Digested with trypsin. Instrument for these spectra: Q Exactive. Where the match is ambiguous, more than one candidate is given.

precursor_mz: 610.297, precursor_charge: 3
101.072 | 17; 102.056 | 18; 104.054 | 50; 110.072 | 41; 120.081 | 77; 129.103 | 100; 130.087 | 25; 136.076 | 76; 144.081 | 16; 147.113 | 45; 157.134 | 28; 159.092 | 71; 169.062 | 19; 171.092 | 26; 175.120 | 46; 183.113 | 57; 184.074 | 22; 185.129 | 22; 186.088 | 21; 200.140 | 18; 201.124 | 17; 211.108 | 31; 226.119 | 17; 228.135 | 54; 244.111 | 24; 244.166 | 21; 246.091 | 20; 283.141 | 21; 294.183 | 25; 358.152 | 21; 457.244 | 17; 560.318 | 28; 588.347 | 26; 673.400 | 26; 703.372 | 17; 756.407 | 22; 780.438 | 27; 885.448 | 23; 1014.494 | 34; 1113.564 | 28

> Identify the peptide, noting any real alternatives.
- LNMNGWVEEGNKYFK - 99%

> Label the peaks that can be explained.
* 129.10 = y1-H2O
* 120.08 = immonium F
* 136.08 = immonium Y
* 159.09 = immonium W
* 228.14 = b2
* 104.05 = immonium M
* 147.11 = y1
* 1014.49 = y8
* 211.11 = b2-NH3
* 1113.56 = y9
* 130.09 = y1-NH3
* 294.18 = y2
* 244.11 = internal GW
* 885.45 = y7
* 756.41 = y6
* 358.15 = internal NGW
* 246.09 = internal NM
* 200.14 = a2
* 102.06 = immonium E
* 457.24 = y3